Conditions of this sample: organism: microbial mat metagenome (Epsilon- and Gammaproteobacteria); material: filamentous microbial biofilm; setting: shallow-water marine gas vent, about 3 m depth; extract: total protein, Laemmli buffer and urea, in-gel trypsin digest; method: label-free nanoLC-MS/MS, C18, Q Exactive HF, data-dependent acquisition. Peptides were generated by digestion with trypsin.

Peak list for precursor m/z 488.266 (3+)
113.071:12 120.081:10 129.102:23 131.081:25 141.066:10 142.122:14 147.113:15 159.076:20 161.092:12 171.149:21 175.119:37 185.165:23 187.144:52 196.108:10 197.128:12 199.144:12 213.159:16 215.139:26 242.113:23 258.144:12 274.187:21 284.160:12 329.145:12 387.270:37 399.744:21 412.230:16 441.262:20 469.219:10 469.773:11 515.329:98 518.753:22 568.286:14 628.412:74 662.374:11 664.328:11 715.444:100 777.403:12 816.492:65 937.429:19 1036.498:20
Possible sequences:
1. ITIVVC(cam)DHIHQK (confidence 0.99)
Modified residues: carbamidomethylation on C6
Molecular formula: C64H107N19O18S
Share of listed intensity explained: 27%
Bonds covered: 8 of 11
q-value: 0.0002
Precursor neutral mass: 1461.776 Da
Residues the ladder does not order: I1-T2, H8-I9, H10-Q11
Matched peaks: 129.102 y1-H2O+ | 147.113 y1+ | 187.144 a2+ | 197.128 b2-H2O+ | 215.139 b2+ | 258.144 y2-NH3+ | 412.230 y3+ | 469.219 y7++ | 518.753 y8++ | 568.286 y9++ | 662.374 y5+ | 777.403 y6+ | 937.429 y7+ | 1036.498 y8+